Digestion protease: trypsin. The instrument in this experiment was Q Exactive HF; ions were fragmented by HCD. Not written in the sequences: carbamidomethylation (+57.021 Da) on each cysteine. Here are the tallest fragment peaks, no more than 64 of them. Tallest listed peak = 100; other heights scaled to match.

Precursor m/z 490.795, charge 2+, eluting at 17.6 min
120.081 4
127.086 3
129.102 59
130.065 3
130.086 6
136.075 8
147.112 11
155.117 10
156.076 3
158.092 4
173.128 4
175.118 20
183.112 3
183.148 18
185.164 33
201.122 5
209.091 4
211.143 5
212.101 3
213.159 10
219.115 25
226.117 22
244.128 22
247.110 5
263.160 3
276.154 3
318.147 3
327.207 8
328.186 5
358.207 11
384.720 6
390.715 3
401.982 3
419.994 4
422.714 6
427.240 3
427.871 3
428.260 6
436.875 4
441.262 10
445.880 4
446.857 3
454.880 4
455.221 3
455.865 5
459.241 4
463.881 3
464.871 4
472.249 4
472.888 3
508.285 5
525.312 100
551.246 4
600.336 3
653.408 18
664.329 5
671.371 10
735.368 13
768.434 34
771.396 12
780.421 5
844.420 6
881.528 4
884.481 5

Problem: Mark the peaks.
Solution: 158.092 = y1-NH3 | 175.118 = y1 | 185.164 = a2 | 213.159 = b2 | 244.128 = internal DK | 263.160 = y5^2 | 327.207 = y6^2 | 328.186 = b3 | 384.720 = y7^2 | 428.260 = y4 | 441.262 = y8^2 | 508.285 = y5-NH3 | 525.312 = y5 | 653.408 = y6 | 768.434 = y7

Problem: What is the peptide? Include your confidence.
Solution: VLDKPGPVR
Probability: 0.99

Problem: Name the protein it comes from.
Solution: Titin (Ttn, A2ASS6), residues 20082 to 20090.